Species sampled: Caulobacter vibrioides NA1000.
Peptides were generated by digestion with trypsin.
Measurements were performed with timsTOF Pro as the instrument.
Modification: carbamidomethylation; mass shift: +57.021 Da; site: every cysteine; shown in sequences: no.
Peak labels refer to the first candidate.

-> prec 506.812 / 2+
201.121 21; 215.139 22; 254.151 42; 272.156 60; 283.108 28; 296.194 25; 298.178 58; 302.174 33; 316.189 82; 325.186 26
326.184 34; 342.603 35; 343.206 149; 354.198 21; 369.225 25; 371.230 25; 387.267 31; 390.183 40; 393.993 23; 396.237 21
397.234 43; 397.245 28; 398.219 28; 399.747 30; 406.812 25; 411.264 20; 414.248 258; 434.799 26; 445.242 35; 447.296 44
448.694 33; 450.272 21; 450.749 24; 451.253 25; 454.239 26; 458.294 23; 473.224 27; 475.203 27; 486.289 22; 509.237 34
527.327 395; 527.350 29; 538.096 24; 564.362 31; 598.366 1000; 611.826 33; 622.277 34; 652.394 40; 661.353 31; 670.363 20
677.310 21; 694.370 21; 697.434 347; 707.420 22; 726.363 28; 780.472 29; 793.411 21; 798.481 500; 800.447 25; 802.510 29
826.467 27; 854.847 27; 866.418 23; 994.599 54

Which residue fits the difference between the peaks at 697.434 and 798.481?
The spacing of 101.047 matches threonine (T), whose residue mass is 101.048.

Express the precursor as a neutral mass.
Neutral mass = 2 × (m/z − 1.00728) = 1011.609 Da.

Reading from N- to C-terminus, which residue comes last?
It is arginine (R).

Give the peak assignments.
- y3 +PAR, 343.21
- y4 +A, 414.25
- y5 +L, 527.33
- y6 +A, 598.37
- y7 +V, 697.43
- y8 +T, 798.48
- y8++, 399.75
- b2 +TL, 215.14
- b3 +T, 316.19
- b5 +VA, 486.29
- y3-NH3, 326.18
- y4-H2O, 396.24
- y8-H2O, 780.47
- b3-H2O, 298.18
- b4-H2O, 397.25
- b7-H2O, 652.39
- a5, 458.29
- internal-TV, 201.12

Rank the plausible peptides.
TLTVALAPAR (0.99)

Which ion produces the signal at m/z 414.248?
The signal at m/z 414.248 corresponds to y4, namely the last 4 residues (APAR), charge 1+.

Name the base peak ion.
For m/z 598.366, the assignment is y6: the last 6 residues (ALAPAR), charge 1+.